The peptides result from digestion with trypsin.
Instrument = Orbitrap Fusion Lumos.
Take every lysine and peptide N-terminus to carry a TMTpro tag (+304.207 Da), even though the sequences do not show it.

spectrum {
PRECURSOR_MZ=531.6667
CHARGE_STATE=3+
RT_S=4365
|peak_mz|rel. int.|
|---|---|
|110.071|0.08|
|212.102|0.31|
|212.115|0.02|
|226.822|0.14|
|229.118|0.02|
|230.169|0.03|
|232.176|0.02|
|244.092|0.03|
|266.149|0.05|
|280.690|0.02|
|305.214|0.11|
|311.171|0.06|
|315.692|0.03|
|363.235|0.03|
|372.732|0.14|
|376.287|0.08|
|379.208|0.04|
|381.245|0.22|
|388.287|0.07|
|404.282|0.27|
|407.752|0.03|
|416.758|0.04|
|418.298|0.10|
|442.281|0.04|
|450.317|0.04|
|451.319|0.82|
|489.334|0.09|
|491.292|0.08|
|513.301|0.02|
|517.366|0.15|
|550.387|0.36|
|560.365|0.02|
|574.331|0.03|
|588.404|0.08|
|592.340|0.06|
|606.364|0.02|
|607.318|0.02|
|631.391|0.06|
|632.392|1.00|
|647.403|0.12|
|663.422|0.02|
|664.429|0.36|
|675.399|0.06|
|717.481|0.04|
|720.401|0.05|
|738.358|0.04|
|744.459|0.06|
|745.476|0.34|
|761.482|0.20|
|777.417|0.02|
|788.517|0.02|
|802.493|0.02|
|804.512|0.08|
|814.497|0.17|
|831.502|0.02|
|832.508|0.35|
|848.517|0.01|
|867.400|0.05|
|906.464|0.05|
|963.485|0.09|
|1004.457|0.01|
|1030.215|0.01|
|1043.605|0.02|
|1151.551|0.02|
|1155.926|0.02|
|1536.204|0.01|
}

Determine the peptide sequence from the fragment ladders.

Precursor (3+) at m/z 531.6667: neutral mass 1591.978 Da.

For the y series, read from the C-terminus and start from water plus a proton (19.018):
y1 451.319: +432.301 = K(+304.21)
y2 550.387: +99.068 = V
y3 664.429: +114.042 = N
y4 761.482: +97.053 = P
y5 848.517: +87.035 = S
MH+ exceeds the last y ion by 744.47, corresponding to an unassigned stretch

The b ladder begins at 1.007 (a proton) and is read from the N-terminus:
b1 404.282: +403.275 = V with the terminal +304.21
b2 517.366: +113.084 = L/I
b3 632.392: +115.026 = D
b4 745.476: +113.084 = L/I
b5 832.508: +87.032 = S
b7 1043.605: +211.097 = possibly N + P
From the last b ion to the whole peptide (MH+ - H2O): 531.37 = possibly K(+304.21) + V

For the matched peptide, VLDLSPNVK, the calculated mass is 1591.979 Da. Caveat: nothing in these steps tells L from I.

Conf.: near certain
Ions assigned: internal PN = 212.102, internal LD = 229.118, whole tag = 305.214, internal PNV = 311.171, y4-NH3^2+ = 372.732, a1 = 376.287, y4^2+ = 381.245, b1 = 404.282, y1 = 451.319, b2 = 517.366, y2 = 550.387, b3 = 632.392, y3-NH3 = 647.403, y3 = 664.429, a4 = 717.481, y4-NH3 = 744.459, b4 = 745.476, y4 = 761.482, a5 = 804.512, b5-H2O = 814.497, b5 = 832.508, y5 = 848.517, b7 = 1043.605